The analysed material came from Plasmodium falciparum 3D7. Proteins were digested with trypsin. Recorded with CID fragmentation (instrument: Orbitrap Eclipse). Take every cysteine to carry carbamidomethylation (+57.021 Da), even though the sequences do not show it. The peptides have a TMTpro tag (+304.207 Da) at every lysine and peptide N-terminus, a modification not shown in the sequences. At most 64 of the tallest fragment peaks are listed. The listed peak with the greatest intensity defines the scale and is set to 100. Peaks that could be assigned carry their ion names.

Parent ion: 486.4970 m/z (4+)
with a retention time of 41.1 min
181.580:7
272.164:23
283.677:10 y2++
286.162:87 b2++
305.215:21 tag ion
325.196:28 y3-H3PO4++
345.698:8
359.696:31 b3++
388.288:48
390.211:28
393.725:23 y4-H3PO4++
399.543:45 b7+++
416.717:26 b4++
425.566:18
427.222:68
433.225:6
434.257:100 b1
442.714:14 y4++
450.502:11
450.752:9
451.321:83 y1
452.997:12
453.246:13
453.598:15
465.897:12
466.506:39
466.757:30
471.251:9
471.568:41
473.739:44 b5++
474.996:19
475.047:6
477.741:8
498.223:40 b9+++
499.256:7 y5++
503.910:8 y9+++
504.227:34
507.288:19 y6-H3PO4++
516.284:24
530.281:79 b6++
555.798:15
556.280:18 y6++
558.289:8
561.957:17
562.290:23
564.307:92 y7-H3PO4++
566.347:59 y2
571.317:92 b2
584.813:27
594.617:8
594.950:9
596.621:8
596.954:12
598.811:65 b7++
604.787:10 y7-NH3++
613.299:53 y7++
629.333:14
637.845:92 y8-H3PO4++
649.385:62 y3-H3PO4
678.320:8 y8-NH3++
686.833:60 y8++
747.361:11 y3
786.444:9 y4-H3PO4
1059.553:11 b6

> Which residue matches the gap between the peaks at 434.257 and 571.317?
Measured gap 137.060 versus residue mass 137.059: a match to histidine (H).

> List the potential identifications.
EHFNNLHT(+79.97)DK
Reliability: very high
Next best: none found